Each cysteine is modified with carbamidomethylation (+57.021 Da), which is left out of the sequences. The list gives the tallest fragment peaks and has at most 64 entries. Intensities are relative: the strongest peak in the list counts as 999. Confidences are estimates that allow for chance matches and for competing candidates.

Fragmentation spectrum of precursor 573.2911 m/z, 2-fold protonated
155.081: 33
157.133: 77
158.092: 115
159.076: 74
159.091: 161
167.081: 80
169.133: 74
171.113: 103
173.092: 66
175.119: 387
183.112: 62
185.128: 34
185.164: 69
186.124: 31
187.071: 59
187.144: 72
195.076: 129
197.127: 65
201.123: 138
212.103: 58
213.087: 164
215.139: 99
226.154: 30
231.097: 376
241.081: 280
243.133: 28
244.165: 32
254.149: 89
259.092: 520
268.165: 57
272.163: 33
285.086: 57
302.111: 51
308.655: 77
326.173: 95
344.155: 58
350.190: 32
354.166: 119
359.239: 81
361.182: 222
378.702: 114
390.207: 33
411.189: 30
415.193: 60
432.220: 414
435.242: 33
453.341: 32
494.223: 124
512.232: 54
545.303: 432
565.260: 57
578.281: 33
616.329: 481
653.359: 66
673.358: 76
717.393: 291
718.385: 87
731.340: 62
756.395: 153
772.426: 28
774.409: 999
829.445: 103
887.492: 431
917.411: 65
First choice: EEIGTALAGER
Estimated confidence: 99%
PTMs: none | Error: -4.2 ppm | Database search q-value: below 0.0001 | Protein match: Pyridoxal-phosphate dependent enzyme (SPOA0435, Q5LKE6) | Measured neutral mass: 1144.568 Da | Stretches of unproven order: T5-A6, G9-E10
Ion assignments: 175.119 (y(1)); 361.182 (y(3)); 432.220 (y(4)); 545.303 (y(5)); 717.393 (y(7)); 774.409 (y(8)); 887.492 (y(9)); 259.092 (b(2)); 158.092 (y(1)-17); 344.155 (y(3)-17); 415.193 (y(4)-17); 350.190 (y(7)-18^2); 756.395 (y(8)-18); 378.702 (y(8)-18^2); 435.242 (y(9)-18^2); 241.081 (b(2)-18); 354.166 (b(3)-18); 411.189 (b(4)-18); 512.232 (b(5)-18); 231.097 (a(2)); 155.081 (internal-TA-18); 157.133 (internal-AL-28); 159.076 (internal-GT); 171.113 (internal-IG); 173.092 (internal-TA); 185.128 (internal-AL); 187.071 (internal-GE); 215.139 (internal-EI-28); 243.133 (internal-EI)

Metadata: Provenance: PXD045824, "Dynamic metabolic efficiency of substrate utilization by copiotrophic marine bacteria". The study's record names Alteromonas macleodii and Ruegeria pomeroyi DSS-3. Sample details: strain: DSS-3; material: cells; medium: acetate. Protein cleavage by trypsin. Measured on Orbitrap Fusion.